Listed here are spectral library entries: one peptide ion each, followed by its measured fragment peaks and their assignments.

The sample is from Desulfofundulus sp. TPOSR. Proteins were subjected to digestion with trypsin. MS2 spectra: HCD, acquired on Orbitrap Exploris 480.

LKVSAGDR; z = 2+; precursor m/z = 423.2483
101.071	2;
110.072	7;
112.087	3 <Imm-R-NH3>;
120.081	9;
122.147	2;
129.103	100;
132.082	2;
143.118	6;
147.113	5;
158.094	2 <y1-NH3>;
159.092	3;
175.120	21 <y1>;
183.077	4;
183.149	2;
191.118	2;
197.166	2;
200.103	4;
201.088	2;
230.129	4;
240.136	2;
242.187	13 <b2>;
256.167	5;
284.180	2;
304.163	6;
308.700	2;
323.246	3 <b3-H2O>;
324.227	2 <b3-NH3>;
333.041	2;
341.260	8 <b3>;
347.168	3 <y3>;
358.190	4 <y7-NH3++>;
366.706	19 <y7++>;
371.169	2;
379.685	5;
382.687	7;
392.695	3;
397.195	2;
406.195	4;
413.750	2;
414.231	6;
414.727	4 <precursor-NH3++>;
415.201	4;
417.246	3;
418.204	5 <y4>;
429.246	2;
433.207	3;
455.894	3;
456.235	2;
471.233	2;
473.225	2;
478.179	2;
503.439	2;
505.153	3;
505.238	43 <y5>;
515.266	3;
532.270	3;
543.267	5;
563.791	2;
572.280	8;
586.299	4 <y6-H2O>;
589.305	2;
594.346	2;
604.308	93 <y6>;
604.411	1;
604.436	3;
617.362	3;
627.816	3;
628.318	4;
629.294	4;
632.389	2;
646.318	17;
672.311	5;
674.352	3;
685.363	5;
690.322	4;
716.412	2;
732.400	4 <y7>;
757.348	3;
758.357	4
Match probability: 98%

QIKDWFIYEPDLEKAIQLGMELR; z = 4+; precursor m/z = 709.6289
101.072	3 <a1>;
102.056	6 <Imm-E>;
120.081	9 <Imm-F>;
129.103	8;
130.066	3;
136.076	42 <Imm-Y>;
159.093	3 <Imm-W>;
175.119	4 <y1>;
197.131	2;
213.088	10 <int(PD)>;
214.156	4 <a2>;
240.137	2;
242.153	3 <b2>;
249.161	4 <int(IY-CO)>;
265.120	8 <int(YE-CO)>;
277.158	3 <int(IY)>;
288.205	8 <y2>;
293.114	12 <int(YE)>;
326.173	7 <int(PDL)>;
386.712	7;
395.718	7;
400.712	2 <b6-H2O++>;
406.200	2 <int(IYE)>;
409.209	3;
409.717	3 <b6++>;
417.251	3 <y3>;
427.221	2;
443.257	6;
443.753	3;
448.248	3;
449.183	4 <int(DWF)>;
452.261	3;
455.215	11 <int(EPDL)>;
457.752	2;
466.258	2 <b7++>;
468.246	4 <b4-NH3>;
525.285	2;
533.790	3;
538.299	24 <y14+++>;
539.289	3;
547.789	2 <b8++>;
548.291	6 <y4>;
562.272	2 <int(DWFI)>;
577.277	4 <int(KDWF)>;
579.840	7 <y10++>;
583.311	6 <int(PDLEK)>;
605.310	25 <y5>;
636.338	4;
644.359	4 <y11++>;
654.344	11 <int(PDLEKA)>;
671.361	3 <b5>;
674.841	2;
690.364	8;
700.904	11 <y12++>;
701.897	4;
718.394	18 <y6>;
758.418	11 <y13++>;
765.384	4;
767.434	6;
773.408	2;
783.392	2;
797.935	3 <y14-H2O++>;
798.434	5 <y14-NH3++>;
800.413	6 <b6-H2O>;
801.400	12 <b6-NH3>;
806.944	100 <y14++>;
818.424	20 <b6>;
829.431	3 <y7-NH3>;
846.454	22 <y7>;
853.436	2;
862.462	14 <y15-H2O++>;
871.468	9 <y15++>;
878.477	3;
886.488	3;
895.492	5;
913.502	7 <b7-H2O>;
914.488	12 <b7-NH3>;
930.467	2 <b15-NH3++>;
931.509	13 <b7>;
934.981	3;
947.470	2;
952.996	19 <y16++>;
959.540	16 <y8>;
963.477	2;
964.468	3;
981.493	2;
982.474	4;
1008.581	3;
1009.555	4;
1030.576	27 <y9>;
1060.545	2;
1076.562	2 <b8-H2O>;
1077.549	3 <b8-NH3>;
1094.562	3 <b8>;
1110.522	2;
1158.673	11 <y10>;
1205.606	2 <b9-H2O>;
1223.617	3 <b9>;
1287.724	6 <y11>;
1288.703	3
Match probability: 99%

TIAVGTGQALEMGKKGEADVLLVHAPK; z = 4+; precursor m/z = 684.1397
101.071	6 <Imm-Q>;
102.056	2 <Imm-E>;
110.072	3 <Imm-H>;
120.082	4;
129.103	10 <y1-H2O>;
131.082	2 <int(GT-CO)>;
136.077	3;
142.124	2;
143.119	21 <int(AV-CO)>;
145.098	2;
147.114	2 <y1>;
150.059	2;
159.078	4 <int(GT)>;
171.113	11 <int(AV)>;
173.093	3;
185.130	2 <int(IA)>;
185.167	2;
186.089	3 <int(GQ)>;
187.145	100 <a2>;
215.140	36 <b2>;
215.165	2;
226.155	3 <y2-H2O>;
228.136	3 <int(AVG)>;
233.127	2;
244.167	16 <y2>;
249.162	4;
261.092	2 <int(EM)>;
277.157	2;
286.178	25 <b3>;
286.216	2;
315.205	6 <y3>;
329.186	2 <int(AVGT)>;
357.253	3 <a4>;
385.248	3 <b4>;
415.195	2;
452.263	5 <y4>;
528.285	2;
551.331	4 <y5>;
627.343	2;
664.425	6 <y6>;
670.363	2 <b14-H2O++>;
679.017	2;
680.365	2;
688.905	2 <y13++>;
706.388	3;
729.382	2;
731.065	7 <y21+++>;
759.406	2;
764.760	4 <y22+++>;
765.086	7;
772.419	3;
777.514	6 <y7>;
777.753	5;
778.093	8;
781.459	3 <y15++>;
783.764	33 <y23+++>;
787.394	2;
810.781	4;
814.437	2;
816.789	14 <y24+++>;
822.410	2;
827.430	2 <b17-H2O++>;
828.788	2;
834.463	6;
835.126	7;
840.471	22 <y25+++>;
846.436	2;
846.980	7 <y16++>;
876.568	4 <y8>;
881.970	3;
902.998	3 <y17-NH3++>;
911.503	12 <y17++>;
916.484	2;
930.476	2;
938.988	2;
939.486	4;
943.472	2;
949.513	3;
968.047	9 <y18++>;
968.552	13 <y18++ M+1>;
974.519	2;
975.020	4;
991.611	2 <y9>;
1003.567	11 <y19++>;
1004.066	15 <y19++ M+1>;
1018.057	2;
1018.544	2;
1053.560	6;
1059.555	2;
1062.631	3 <y10>;
1067.596	5 <y20++>;
1092.534	4;
1096.111	10 <y21++>;
1103.092	2;
1104.100	3;
1138.617	4;
1146.633	3 <y22++>;
1166.623	2 <y23-NH3++>;
1175.145	18 <y23++>;
1248.709	5 <y12>
Match probability: 90%

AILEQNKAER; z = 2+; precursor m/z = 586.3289
101.072	4 <Imm-Q>;
110.071	3;
129.103	17;
137.750	3;
140.638	3;
147.113	3;
157.134	74 <a2>;
157.150	5;
175.120	18 <y1>;
185.129	51 <b2>;
215.140	7 <int(LE-CO)>;
243.136	11 <int(LE)>;
298.215	12 <b3>;
304.165	6 <y2>;
364.199	4 <y6-H2O++>;
364.691	9 <y6-NH3++>;
371.196	4 <int(LEQ)>;
373.202	6 <y6++>;
375.201	16 <y3>;
420.708	3;
427.257	7 <b4>;
428.722	12 <y7-H2O++>;
437.728	16 <y7++>;
476.256	4;
479.779	4;
485.756	6 <y8-NH3++>;
494.267	100 <y8++>;
503.294	14 <y4>;
504.305	3;
550.811	22 <y9++>;
555.798	3;
577.314	9;
577.816	16 <precursor-NH3++>;
617.341	27 <y5>;
728.375	13 <y6-NH3>;
745.400	51 <y6>;
845.443	3;
856.432	8 <y7-H2O>;
857.422	7 <y7-NH3>;
874.442	76 <y7>;
970.500	5 <y8-NH3>;
987.526	87 <y8>
Match probability: 99%

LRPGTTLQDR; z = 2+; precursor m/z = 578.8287
101.072	2 <Imm-Q>;
109.174	2;
110.072	1;
112.088	3 <Imm-R-NH3>;
113.072	2;
115.088	2;
116.072	1;
129.103	3;
144.700	1;
144.713	2;
154.082	1;
158.093	3 <y1-NH3>;
175.120	43 <y1>;
185.104	5;
204.099	1;
211.144	3;
228.174	1;
253.133	2;
253.167	53 <b2-NH3>;
270.194	29 <b2>;
273.120	3 <y2-NH3>;
282.147	3;
290.147	2 <y2>;
353.186	1;
357.176	1 <int(LQD)>;
384.152	1;
401.177	2 <y3-NH3>;
435.229	7 <y8-H2O++>;
444.235	28 <y8++>;
457.729	2;
472.923	1;
492.761	1;
513.774	6 <y9-NH3++>;
522.281	2 <y9++>;
522.792	2;
531.293	1 <y4>;
548.781	1;
549.306	4;
555.829	1;
556.816	12;
561.304	2;
569.823	16 <precursor-H2O++>;
573.416	1;
626.365	5 <b6>;
632.338	3 <y5>;
642.241	2;
672.251	5;
711.459	3 <a7>;
713.349	4;
715.375	1 <y6-H2O>;
733.386	1 <y6>;
739.451	8 <b7>;
790.404	6 <y7>;
827.437	2;
839.518	1 <a8>;
843.440	2;
852.428	1;
867.519	5 <b8>;
868.508	3;
869.456	3 <y8-H2O>;
870.435	6 <y8-NH3>;
887.238	2;
887.464	100 <y8>;
982.538	36 <b9>;
1000.558	6;
1001.544	2;
1026.553	1
Match probability: 99%